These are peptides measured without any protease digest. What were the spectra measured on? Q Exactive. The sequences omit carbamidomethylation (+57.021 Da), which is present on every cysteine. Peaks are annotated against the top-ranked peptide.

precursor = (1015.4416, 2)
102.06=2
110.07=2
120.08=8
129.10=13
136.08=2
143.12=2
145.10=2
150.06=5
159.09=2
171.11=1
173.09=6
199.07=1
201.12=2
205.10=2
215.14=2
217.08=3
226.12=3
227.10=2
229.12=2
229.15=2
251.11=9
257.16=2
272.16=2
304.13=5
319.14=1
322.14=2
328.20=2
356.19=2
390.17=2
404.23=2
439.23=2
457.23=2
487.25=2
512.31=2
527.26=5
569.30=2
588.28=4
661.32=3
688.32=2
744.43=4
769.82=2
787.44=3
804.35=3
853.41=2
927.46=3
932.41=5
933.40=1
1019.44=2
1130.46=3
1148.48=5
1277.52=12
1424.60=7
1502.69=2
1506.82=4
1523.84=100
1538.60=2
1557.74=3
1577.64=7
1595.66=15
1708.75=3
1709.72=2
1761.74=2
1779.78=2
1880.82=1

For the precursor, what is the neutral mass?
The calculation (m/z − 1.00728) × 2 returns 2028.869 Da.

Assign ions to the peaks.
| m/z | ion |
|---|---|
| 1595.66 | b15+ |
| 1277.52 | b11+ |
| 251.11 | y2+ |
| 120.08 | imm F |
| 1577.64 | b15-H2O+ |
| 1424.60 | b12+ |
| 304.13 | y3-H2O+ |
| 150.06 | y1+ |
| 932.41 | b8+ |
| 1148.48 | b10+ |
| 588.28 | b5+ |
| 1708.75 | b16+ |
| 804.35 | b7+ |
| 322.14 | y3+ |
| 159.09 | imm W |
| 1019.44 | b9+ |
| 769.82 | b14++ |
| 102.06 | imm E |
| 1779.78 | b17+ |
| 1880.82 | b18+ |
| 319.14 | FGGG internal |

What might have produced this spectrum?
KGWSESEQSEEFGGGIATM
Estimated probability: 99%
Close rivals: -

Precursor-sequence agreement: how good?
Using the theoretical m/z of 1015.4440, one obtains an error of -2.4 ppm.